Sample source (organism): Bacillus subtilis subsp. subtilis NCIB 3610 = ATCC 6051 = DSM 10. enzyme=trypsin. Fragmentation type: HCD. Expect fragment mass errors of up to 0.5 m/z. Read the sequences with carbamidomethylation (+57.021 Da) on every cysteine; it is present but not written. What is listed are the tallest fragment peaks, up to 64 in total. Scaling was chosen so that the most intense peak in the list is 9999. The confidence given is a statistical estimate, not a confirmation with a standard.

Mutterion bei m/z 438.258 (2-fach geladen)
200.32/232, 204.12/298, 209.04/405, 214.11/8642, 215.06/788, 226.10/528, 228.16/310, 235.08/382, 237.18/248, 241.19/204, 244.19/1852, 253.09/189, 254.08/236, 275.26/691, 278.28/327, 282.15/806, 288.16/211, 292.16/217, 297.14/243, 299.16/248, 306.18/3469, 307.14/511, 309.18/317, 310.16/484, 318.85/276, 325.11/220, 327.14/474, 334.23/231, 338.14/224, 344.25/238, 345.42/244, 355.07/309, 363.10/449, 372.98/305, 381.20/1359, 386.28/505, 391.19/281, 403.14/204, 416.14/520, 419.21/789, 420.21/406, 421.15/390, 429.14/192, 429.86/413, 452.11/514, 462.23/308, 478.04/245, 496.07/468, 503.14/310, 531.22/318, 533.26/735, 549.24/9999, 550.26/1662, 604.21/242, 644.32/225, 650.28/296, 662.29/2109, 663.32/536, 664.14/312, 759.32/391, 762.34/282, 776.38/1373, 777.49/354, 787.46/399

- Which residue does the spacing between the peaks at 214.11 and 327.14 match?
  That is a gap of 113.03, so it matches leucine or isoleucine (L/I) (residue mass 113.08).

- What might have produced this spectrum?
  {"VNIPAHPK": "99%"}

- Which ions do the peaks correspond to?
  214.11 b2; 226.10 y2-H2O; 244.19 y2; 299.16 a3; 309.18 b3-H2O; 310.16 b3-NH3; 327.14 b3; 381.20 y3; 452.11 y4; 549.24 y5; 550.26 y5 isotope; 662.29 y6; 663.32 y6 isotope; 759.32 y7-NH3; 776.38 y7; 777.49 y7 isotope

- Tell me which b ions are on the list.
  b2 and b3.

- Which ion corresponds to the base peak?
  Peak at m/z 549.24, assigned y5: the last 5 residues (PAHPK), charge 1+.

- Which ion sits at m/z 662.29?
  m/z 662.29 = y6; the last 6 residues (IPAHPK), charge 1+.

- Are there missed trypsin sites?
  No missed cleavages.